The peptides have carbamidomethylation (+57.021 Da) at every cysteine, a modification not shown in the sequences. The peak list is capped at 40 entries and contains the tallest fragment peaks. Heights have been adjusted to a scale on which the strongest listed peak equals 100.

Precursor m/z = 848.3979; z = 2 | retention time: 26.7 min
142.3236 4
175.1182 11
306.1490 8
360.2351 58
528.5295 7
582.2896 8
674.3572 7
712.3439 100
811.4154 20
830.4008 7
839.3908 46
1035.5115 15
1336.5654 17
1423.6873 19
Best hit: GGGTPYGASHHAGADGKR
ID confidence: 90%
Also possible: -
Formula: C70H106N26O24
Calculated monoisotopic mass: 1694.7873 Da
Precursor error: -3.6 ppm
Share of listed intensity explained: 92%
Protein's organism: Pseudomonas putida
Peak labels:
- y1, 175.12
- y3, 360.24
- y12²⁺, 582.29
- y7, 674.36
- y14²⁺, 712.34
- y8, 811.42
- precursor-H2O²⁺, 839.39
- y10, 1035.51
- b15, 1336.57
- y14, 1423.69

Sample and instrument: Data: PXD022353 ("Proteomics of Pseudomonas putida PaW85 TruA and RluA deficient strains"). Sample species: Pseudomonas putida KT2440. Conditions of this sample: strain: PaW85 (KT2440 isogenic); material: whole cells; genotype: wild type; medium: M9 glucose + casamino acids; time: mid-log phase. Proteolytic enzyme: trypsin. The data come from LTQ Orbitrap XL.